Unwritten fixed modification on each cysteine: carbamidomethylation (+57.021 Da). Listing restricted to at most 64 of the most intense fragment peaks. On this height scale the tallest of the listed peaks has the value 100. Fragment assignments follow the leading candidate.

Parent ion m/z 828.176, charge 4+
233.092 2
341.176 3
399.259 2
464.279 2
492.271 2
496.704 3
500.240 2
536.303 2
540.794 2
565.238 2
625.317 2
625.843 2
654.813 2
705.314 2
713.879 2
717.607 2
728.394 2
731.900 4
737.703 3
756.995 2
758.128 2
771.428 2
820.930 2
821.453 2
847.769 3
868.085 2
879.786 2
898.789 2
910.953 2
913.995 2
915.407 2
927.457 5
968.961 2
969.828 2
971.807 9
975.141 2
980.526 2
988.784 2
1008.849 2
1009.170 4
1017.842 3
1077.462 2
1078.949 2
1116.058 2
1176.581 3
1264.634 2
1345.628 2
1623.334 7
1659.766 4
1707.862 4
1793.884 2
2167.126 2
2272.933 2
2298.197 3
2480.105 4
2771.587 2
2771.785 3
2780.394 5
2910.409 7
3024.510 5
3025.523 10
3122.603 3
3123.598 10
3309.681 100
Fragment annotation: y7 = 771.428, y25 = 2780.394, y25³⁺ = 927.457, y27 +LM = 3024.510, y27³⁺ = 1008.849, y28 +V = 3123.598, b4 = 399.259, b10²⁺ = 540.794, b14²⁺ = 731.900, precursor = 3309.681, y27 iso1 = 3025.523
Candidate peptides:
1. SVVLMSHLGRPDGIPM(ox)PDKYSLEPVADELK [0.60]
Neutral mass: 3308.675 Da

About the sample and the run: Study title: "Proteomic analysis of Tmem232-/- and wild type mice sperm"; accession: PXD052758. Sample from Mus musculus. Recorded for this sample: material: sperm from caudal epididymis; time: 8 weeks old; multiplexed genotypes: Tmem232 knockout and wild type. The enzyme used for digestion was trypsin. Instrument for these spectra: timsTOF Pro. The peak lists were processed by MaxQuant, which moves fragments of known charge to their 1+ m/z.